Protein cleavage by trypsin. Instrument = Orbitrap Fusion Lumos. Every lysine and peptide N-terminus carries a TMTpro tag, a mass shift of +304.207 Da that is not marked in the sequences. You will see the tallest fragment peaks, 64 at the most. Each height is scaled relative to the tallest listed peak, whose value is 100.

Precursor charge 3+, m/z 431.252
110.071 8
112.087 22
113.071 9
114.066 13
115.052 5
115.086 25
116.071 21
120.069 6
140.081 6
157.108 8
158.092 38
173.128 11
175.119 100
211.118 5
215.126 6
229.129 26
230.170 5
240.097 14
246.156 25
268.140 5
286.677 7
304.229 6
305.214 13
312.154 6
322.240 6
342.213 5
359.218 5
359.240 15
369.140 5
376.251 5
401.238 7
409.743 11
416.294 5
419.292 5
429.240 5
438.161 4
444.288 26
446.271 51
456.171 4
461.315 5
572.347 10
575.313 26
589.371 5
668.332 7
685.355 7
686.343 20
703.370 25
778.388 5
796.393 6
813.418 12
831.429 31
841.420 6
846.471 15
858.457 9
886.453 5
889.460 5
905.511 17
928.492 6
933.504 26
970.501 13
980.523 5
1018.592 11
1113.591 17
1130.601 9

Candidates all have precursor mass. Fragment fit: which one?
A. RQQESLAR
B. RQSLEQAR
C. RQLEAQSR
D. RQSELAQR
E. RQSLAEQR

RQQESLAR, candidate A. b and y ions matched in the spectrum: 12 for A, 6 for B, 5 for C, 5 for D and 5 for E.

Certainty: 0.99
Marked peaks: {"175.12": "y1", "246.16": "y2", "359.24": "y3", "446.27": "y4", "575.31": "y5", "703.37": "y6", "831.43": "y7", "461.32": "b1", "589.37": "b2", "359.22": "b3^2", "846.47": "b4", "933.50": "b5", "157.11": "y1-H2O", "158.09": "y1-NH3", "229.13": "y2-NH3", "342.21": "y3-NH3", "429.24": "y4-NH3", "215.13": "y4-NH3^2", "685.36": "y6-H2O", "686.34": "y6-NH3", "813.42": "y7-H2O", "572.35": "b2-NH3", "286.68": "b2-NH3^2", "905.51": "a5", "112.09": "imm(R-NH3)", "305.21": "whole tag"}